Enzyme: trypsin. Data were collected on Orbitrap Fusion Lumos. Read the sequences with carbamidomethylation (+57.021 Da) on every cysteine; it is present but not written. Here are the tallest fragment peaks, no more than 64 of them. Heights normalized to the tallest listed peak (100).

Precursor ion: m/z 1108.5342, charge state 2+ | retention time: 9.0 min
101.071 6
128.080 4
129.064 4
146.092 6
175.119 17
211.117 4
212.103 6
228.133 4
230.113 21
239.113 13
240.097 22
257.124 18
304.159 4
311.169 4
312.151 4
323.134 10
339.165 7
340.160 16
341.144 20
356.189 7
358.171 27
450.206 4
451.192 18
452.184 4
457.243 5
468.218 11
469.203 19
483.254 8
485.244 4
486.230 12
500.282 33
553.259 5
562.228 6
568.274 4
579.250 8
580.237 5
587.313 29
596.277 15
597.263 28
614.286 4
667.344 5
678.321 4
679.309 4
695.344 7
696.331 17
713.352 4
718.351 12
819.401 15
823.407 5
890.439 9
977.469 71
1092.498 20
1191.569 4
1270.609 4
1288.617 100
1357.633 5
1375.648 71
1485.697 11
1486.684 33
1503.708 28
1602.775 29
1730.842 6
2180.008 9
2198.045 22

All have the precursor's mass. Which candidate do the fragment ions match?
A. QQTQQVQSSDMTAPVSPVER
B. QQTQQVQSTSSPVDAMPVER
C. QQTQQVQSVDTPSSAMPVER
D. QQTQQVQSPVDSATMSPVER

D: QQTQQVQSPVDSATMSPVER.

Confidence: 0.99
Assignments:
1288.617  y12
1375.648  y13
977.469  y9
1486.684  y14-17
500.282  y4
1602.775  y15
587.313  y5
597.263  b5-17
1503.708  y14
358.171  b3
240.097  b2-17
230.113  internal-QT
1092.498  y10
341.144  b3-17
469.203  b4-17
257.124  b2
175.119  y1
696.331  b6-17
340.160  b3-18
819.401  y7
239.113  b2-18
486.230  b4
718.351  y6
1485.697  y14-18
468.218  b4-18
890.439  y8
483.254  y4-17
356.189  internal-QQV
695.344  b6-18
1730.842  y16
212.103  internal-QT-18
101.071  a1
1357.633  y13-18
823.407  b7-18
457.243  internal-TQQV
713.352  b6
1191.569  y11
1270.609  y12-18
304.159  y2
614.286  b5
228.133  internal-QV